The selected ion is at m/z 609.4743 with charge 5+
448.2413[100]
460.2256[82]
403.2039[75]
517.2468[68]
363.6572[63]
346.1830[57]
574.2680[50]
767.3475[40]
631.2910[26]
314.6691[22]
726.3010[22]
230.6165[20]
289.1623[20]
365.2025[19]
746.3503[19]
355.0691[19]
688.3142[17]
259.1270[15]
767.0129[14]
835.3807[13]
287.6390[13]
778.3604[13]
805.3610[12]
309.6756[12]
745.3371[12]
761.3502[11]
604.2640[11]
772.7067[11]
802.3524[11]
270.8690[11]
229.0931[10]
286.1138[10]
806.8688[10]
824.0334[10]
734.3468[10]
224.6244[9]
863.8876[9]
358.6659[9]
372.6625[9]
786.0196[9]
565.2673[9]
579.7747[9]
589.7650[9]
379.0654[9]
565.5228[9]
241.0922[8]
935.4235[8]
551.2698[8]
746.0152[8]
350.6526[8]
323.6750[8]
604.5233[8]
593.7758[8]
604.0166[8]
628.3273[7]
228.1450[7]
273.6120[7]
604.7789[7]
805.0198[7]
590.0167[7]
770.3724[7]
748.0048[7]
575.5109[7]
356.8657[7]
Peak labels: 289.1623 y3 +GGR, 346.1830 y4 +G, 403.2039 y5 +G, 460.2256 y6 +G, 230.6165 y6^2, 517.2468 y7 +G, 259.1270 y7^2, 574.2680 y8 +G, 287.6390 y8^2, 631.2910 y9 +G, 688.3142 y10 +G, 745.3371 y11 +G, 802.3524 y12 +G, 767.3475 y28^3, 228.1450 b2 +RA, 365.2025 b3 +H, 273.6120 b4^2 +T[Phospho], 372.6625 b6^2 +PT, 935.4235 b16^2, 748.0048 b22^3, 767.0129 b23^3 +G, 786.0196 b24^3 +G, 805.0198 b25^3 +G, 824.0334 b26^3 +G, 448.2413 b4-H3PO4, 224.6244 b4-H3PO4^2, 726.3010 b6-H2O, 323.6750 b6-H3PO4^2, 363.6572 b6-H2O^2, 229.0931 internal GGGG, 805.3610 b25^3 13C
Interpretation: RAHT[Phospho]PTPGIYM[Oxidation]GRPTHSGGGGGGGGGGGGGGGGR
Confidence in the match: 55%
Close rivals: RAHT[Phospho]PTP[Oxidation]GIYMGRPTHSGGGGGGGGGGGGGGGGR (prob. 25%)
Same sequence; the site is what is uncertain.
Neutral mass: 3042.335 Da

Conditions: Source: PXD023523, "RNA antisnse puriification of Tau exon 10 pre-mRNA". Taxonomy: Homo sapiens. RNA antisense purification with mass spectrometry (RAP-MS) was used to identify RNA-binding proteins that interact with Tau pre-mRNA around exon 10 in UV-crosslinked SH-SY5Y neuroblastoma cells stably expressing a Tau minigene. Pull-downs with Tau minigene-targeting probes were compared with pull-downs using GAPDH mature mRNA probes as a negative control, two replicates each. Sample conditions: strain: SH-SY5Y; material: cells; genotype: stably expressing Tau minigene; treatment: Tau minigene pre-mRNA probe pull-down; extract: RNA antisense purification after UV crosslinking. Enzyme: trypsin. MS instrument: Q Exactive HF | fragmentation: HCD.